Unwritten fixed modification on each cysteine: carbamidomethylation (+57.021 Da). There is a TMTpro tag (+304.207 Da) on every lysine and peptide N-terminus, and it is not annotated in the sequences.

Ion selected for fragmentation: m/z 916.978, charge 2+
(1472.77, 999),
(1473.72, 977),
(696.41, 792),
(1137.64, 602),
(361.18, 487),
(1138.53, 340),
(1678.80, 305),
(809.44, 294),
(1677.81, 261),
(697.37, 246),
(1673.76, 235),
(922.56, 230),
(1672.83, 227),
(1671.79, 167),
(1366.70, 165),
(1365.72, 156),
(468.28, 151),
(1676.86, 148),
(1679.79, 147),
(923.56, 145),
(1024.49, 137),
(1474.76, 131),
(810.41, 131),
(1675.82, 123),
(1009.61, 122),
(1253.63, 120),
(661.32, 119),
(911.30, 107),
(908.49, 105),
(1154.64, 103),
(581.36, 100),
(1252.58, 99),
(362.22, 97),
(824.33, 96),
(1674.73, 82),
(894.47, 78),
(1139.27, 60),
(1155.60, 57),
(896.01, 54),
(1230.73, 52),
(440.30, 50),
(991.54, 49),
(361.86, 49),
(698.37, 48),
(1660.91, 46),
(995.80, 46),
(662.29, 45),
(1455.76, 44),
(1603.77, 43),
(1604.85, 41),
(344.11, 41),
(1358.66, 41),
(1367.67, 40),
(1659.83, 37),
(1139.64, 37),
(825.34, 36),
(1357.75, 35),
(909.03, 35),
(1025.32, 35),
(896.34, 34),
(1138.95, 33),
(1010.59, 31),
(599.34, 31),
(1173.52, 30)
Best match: YLDLISYGQDWR
Est. probability: 99%
Next best: none close
Modified residues: only the fixed ones | Order not shown by the fragments: G8-Q9, W11-R12
Annotation:
y2+: 361.18
y5+: 661.32
y6+: 824.33
y7+: 911.30
y8+: 1024.49
y9+: 1137.64
y10+: 1252.58
y11+: 1365.72
b1+: 468.28
b2+: 581.36
b3+: 696.41
b4+: 809.44
b5+: 922.56
b6+: 1009.61
b9+: 1357.75
b10+: 1472.77
y2-NH3+: 344.11
b6-H2O+: 991.54
b7-H2O+: 1154.64
b10-NH3+: 1455.76
a1+: 440.30
y5+ 13C: 662.29
b3+ 13C: 697.37
b4+ 13C: 810.41
y6+ 13C: 825.34
b5+ 13C: 923.56
b6+ 13C: 1010.59
y8+ 13C: 1025.32
y9+ 13C: 1138.53
b7-H2O+ 13C: 1155.60
y11+ 13C: 1366.70
b10+ 13C: 1473.72

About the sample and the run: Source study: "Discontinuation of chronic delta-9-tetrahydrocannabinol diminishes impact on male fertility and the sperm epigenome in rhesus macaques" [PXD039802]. Sampled organism(s): Macaca mulatta. Experimental condition: run type: fraction series; material: seminal fluid; mixed conditions: pre-THC, moderate THC, heavy THC and post-discontinuation samples plus pooled reference. Proteins were cut into peptides with trypsin. For these measurements the instrument was Orbitrap Fusion. Expect fragment mass errors of up to 0.5 m/z.